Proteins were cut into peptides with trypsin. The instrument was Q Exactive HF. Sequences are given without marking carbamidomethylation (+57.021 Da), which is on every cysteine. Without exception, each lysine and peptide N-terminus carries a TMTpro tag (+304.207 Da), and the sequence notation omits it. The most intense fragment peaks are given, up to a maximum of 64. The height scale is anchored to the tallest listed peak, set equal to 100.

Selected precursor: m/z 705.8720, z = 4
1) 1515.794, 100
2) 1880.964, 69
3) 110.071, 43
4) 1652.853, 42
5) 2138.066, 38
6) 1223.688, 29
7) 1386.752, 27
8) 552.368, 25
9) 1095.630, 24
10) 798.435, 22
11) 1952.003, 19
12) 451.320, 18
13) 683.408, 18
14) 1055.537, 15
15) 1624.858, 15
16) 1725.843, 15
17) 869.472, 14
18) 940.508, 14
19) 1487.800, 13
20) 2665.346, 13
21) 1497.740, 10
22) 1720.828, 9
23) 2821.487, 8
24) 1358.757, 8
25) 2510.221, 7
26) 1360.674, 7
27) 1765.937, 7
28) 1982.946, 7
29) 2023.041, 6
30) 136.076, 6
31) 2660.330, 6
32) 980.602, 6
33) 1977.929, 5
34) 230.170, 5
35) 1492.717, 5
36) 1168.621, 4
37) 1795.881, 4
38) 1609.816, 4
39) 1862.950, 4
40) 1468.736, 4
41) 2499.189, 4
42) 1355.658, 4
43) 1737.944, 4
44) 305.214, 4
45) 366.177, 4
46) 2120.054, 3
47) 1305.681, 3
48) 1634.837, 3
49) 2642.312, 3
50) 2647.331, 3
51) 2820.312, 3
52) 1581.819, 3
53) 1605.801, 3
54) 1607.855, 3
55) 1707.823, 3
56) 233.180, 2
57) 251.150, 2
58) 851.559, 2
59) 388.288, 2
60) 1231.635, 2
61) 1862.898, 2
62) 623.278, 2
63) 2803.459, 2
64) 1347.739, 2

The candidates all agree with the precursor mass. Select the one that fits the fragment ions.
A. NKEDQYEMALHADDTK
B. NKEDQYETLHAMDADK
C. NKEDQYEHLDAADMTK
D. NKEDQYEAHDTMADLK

The answer is C. Looking at matched b and y ions, we get 10 for A, 9 for B, 22 for C and 9 for D.

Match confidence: 99%
Assigned peaks: 110.071 is Imm-H | 136.076 is Imm-Y | 251.150 is int. HL | 305.214 is cleaved tag | 366.177 is int. HLD | 451.320 is y1 | 552.368 is y2 | 683.408 is y3 | 798.435 is y4 | 851.559 is b2 | 869.472 is y5 | 940.508 is y6 | 980.602 is b3 | 1055.537 is y7 | 1095.630 is b4 | 1168.621 is y8 | 1223.688 is b5 | 1305.681 is y9 | 1358.757 is a6 | 1386.752 is b6 | 1487.800 is a7 | 1515.794 is b7 | 1624.858 is a8 | 1634.837 is b8-H2O | 1652.853 is b8 | 1707.823 is y12-H2O | 1725.843 is y12 | 1737.944 is a9 | 1765.937 is b9 | 1862.950 is b10-H2O | 1880.964 is b10 | 1952.003 is b11 | 2023.041 is b12 | 2120.054 is b13-H2O | 2138.066 is b13